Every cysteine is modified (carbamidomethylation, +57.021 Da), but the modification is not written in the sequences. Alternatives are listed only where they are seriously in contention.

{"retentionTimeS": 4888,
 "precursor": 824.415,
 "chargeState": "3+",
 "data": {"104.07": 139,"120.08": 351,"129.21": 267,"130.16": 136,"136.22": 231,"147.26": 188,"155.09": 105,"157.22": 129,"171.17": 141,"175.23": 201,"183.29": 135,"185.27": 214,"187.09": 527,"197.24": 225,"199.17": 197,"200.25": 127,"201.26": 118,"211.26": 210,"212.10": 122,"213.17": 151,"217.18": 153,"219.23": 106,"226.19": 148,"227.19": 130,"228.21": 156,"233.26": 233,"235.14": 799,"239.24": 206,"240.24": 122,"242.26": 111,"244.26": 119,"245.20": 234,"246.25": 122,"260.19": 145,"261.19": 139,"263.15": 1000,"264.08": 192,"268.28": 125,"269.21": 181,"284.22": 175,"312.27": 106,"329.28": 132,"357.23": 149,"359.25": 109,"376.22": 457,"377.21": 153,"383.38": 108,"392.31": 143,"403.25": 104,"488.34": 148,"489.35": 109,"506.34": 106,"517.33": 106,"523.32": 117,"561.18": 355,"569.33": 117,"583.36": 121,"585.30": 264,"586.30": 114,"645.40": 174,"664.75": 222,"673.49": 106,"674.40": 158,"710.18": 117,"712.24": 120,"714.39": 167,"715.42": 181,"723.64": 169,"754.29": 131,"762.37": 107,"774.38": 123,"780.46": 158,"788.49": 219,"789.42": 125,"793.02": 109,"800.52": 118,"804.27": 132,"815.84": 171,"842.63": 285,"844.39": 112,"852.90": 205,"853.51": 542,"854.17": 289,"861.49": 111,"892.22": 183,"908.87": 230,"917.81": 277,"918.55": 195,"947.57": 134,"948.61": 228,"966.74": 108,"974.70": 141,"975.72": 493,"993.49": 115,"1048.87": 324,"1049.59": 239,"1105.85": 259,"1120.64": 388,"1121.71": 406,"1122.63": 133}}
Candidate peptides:
  MMLFDEPTSALDPELRHEVLK, probability 99%
PTMs: none
Annotation: 104.07 (imm M); 120.08 (imm F); 147.26 (y1); 235.14 (a2); 242.26 (y2-H2O); 260.19 (y2); 263.15 (b2); 359.25 (y3); 376.22 (b3); 377.21 (b3 13C); 488.34 (y4); 523.32 (b4); 561.18 (y9++); 754.29 (y13++); 917.81 (y16++); 1048.87 (y18++); 1120.64 (y9)

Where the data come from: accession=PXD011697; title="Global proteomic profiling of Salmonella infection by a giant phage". The specimen is from Salmonella phage SPN3US. Recorded for this sample: material: cells; medium: M9CA medium with glucose. Proteolysis: trypsin. Instrument of acquisition: Orbitrap Fusion Lumos. Low-resolution MS/MS; allow 0.5 m/z on fragment masses.